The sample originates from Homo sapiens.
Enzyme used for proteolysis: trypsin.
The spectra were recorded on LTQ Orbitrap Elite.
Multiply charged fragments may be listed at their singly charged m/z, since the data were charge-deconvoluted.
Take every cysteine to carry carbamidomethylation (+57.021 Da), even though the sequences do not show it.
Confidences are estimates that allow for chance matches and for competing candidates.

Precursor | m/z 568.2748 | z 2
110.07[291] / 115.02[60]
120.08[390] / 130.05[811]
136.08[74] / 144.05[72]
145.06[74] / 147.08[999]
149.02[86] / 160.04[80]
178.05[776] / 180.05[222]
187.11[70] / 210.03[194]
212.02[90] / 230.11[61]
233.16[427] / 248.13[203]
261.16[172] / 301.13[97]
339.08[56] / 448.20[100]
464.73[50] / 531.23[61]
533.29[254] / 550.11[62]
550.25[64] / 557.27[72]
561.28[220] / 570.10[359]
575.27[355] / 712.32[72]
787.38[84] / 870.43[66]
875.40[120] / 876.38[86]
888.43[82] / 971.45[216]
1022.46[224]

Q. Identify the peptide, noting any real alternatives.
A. IFYHPETTQ (confident)

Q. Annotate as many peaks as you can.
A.
110.07	imm H
120.08	imm F
130.05	y1-NH3
136.08	imm Y
147.08	y1
230.11	y2-H2O
233.16	a2
248.13	y2
261.16	b2
301.13	internal YH
448.20	internal FYH
533.29	a4
557.27	y5-H2O
561.28	b4
575.27	y5
712.32	y6
787.38	b6
870.43	b7-H2O
875.40	y7
888.43	b7
971.45	b8-H2O
1022.46	y8

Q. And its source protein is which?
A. RNA-binding protein FXR1 (FXR1, P51114), residues 159 to 167.